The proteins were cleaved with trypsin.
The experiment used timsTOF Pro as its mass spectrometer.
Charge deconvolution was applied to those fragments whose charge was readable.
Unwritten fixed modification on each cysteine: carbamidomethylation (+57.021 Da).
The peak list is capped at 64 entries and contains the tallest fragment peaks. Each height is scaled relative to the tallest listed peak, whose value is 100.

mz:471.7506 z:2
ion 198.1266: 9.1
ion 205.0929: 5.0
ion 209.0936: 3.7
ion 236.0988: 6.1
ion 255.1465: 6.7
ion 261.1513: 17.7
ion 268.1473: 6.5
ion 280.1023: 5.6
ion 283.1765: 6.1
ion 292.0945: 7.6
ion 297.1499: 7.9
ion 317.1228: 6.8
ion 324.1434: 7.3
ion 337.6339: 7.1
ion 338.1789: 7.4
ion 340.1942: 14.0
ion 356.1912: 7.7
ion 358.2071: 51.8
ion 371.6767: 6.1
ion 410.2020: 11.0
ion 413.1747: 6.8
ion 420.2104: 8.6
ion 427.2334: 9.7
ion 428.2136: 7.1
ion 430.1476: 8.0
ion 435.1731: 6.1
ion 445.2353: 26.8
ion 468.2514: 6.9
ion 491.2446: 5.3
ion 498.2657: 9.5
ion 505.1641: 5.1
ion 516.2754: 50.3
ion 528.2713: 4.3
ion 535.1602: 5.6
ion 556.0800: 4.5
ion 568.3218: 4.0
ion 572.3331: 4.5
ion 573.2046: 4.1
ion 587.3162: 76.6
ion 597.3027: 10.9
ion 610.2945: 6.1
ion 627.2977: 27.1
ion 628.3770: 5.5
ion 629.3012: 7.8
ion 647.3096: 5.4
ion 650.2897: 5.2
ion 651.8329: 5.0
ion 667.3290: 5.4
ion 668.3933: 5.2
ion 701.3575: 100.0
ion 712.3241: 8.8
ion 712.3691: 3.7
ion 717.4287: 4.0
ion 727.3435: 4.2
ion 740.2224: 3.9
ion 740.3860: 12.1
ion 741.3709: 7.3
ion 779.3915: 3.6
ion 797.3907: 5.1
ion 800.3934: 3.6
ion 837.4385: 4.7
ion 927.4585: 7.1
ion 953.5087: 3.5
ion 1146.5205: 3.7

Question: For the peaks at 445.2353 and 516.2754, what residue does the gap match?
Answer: Gap: 71.0401 | Match: alanine (A) | Residue mass: 71.0371

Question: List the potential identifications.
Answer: {"AGINAASPNK": 0.99}

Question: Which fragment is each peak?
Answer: 261.15 [y2]; 338.18 [b4-H2O]; 340.19 [y3-H2O]; 356.19 [b4]; 358.21 [y3]; 410.20 [b5-NH3]; 427.23 [b5]; 428.21 [y4-NH3]; 445.24 [y4]; 498.27 [b6]; 516.28 [y5]; 587.32 [y6]; 701.36 [y7]

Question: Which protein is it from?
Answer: Maltose/maltodextrin-binding periplasmic protein (malE, P0AEX9, Escherichia coli), residues 290 to 299.

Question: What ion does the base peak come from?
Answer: Peak at m/z 701.3575, assigned y7: the last 7 residues (NAASPNK), charge 1+.

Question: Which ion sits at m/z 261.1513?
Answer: The peak at m/z 261.1513 belongs to y2, i.e. the last 2 residues (NK), charge 1+.

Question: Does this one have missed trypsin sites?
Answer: Missed cleavages: none.